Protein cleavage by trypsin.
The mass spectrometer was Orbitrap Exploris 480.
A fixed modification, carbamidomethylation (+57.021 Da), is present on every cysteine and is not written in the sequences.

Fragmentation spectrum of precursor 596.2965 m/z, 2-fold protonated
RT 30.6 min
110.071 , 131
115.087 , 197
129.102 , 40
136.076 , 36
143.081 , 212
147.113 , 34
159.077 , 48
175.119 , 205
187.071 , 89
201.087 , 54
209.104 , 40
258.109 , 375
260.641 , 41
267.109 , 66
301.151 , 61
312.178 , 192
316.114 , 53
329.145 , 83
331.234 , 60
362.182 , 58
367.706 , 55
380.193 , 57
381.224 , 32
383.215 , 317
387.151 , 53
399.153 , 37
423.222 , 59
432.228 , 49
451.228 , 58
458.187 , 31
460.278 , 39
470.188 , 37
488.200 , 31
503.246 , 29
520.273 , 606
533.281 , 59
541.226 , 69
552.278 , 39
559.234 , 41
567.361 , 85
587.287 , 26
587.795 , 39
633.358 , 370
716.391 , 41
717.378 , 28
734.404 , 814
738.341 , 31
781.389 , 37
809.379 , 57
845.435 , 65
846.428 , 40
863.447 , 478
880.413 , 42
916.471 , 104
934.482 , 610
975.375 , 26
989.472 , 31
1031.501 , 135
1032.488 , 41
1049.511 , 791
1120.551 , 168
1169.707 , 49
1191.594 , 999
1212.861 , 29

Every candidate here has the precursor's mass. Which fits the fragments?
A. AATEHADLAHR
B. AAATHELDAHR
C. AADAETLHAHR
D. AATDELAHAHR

AADAETLHAHR, option C. Matched b and y ions per candidate: 8 for A, 8 for B, 19 for C and 10 for D.

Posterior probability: 99%
Annotated peaks:
H immonium	110.071
a2+	115.087
b2+	143.081
int AD-CO	159.077
y1+	175.119
int AD	187.071
int AE	201.087
int HA	209.104
b3+	258.109
a4+	301.151
y2+	312.178
int DAE	316.114
b4+	329.145
y6++	367.706
y3+	383.215
int ADAE	387.151
y7-H2O++	423.222
y7++	432.228
b5+	458.187
y4-NH3+	503.246
y4+	520.273
b6-H2O+	541.226
b6+	559.234
parent-H2O++	587.287
y5+	633.358
y6-H2O+	716.391
y6-NH3+	717.378
y6+	734.404
a8+	781.389
b8+	809.379
y7-H2O+	845.435
y7-NH3+	846.428
y7+	863.447
b9+	880.413
y8-H2O+	916.471
y8+	934.482
y9-H2O+	1031.501
y9-NH3+	1032.488
y9+	1049.511
y10+	1120.551